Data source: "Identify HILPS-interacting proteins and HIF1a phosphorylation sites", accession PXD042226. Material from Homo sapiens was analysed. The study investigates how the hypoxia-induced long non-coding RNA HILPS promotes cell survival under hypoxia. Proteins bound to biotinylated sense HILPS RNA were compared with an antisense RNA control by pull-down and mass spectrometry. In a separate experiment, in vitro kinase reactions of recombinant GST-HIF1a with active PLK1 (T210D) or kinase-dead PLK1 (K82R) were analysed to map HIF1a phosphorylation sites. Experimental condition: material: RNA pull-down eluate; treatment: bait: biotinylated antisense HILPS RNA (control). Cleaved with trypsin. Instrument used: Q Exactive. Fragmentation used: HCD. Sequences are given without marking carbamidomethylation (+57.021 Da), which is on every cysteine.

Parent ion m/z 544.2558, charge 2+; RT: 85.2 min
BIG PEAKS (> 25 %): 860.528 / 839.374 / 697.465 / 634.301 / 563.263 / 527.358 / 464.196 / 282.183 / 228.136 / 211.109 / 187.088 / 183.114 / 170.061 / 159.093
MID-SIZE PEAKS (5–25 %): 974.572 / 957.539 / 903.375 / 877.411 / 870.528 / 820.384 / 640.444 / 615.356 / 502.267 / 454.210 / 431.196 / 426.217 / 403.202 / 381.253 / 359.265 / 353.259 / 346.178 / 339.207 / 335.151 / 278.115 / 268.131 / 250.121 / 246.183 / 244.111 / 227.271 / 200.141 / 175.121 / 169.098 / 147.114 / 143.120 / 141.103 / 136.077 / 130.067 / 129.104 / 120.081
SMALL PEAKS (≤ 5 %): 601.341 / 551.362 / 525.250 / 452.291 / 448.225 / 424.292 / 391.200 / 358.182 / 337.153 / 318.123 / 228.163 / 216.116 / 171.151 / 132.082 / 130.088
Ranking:
1) IN[-17.0265]GWAVECR - 0.70
Observed mass: 1086.497 Da
Annotated peaks: 159.093 immonium W, 175.121 y_1, 183.114 a_2, 211.109 b_2, 250.121 b_3-18, 268.131 b_3, 318.123 y_2-17, 335.151 y_2, 426.217 a_4, 454.210 b_4, 464.196 y_3, 525.250 b_5, 563.263 y_4, 634.301 y_5, 820.384 y_6, 877.411 y_7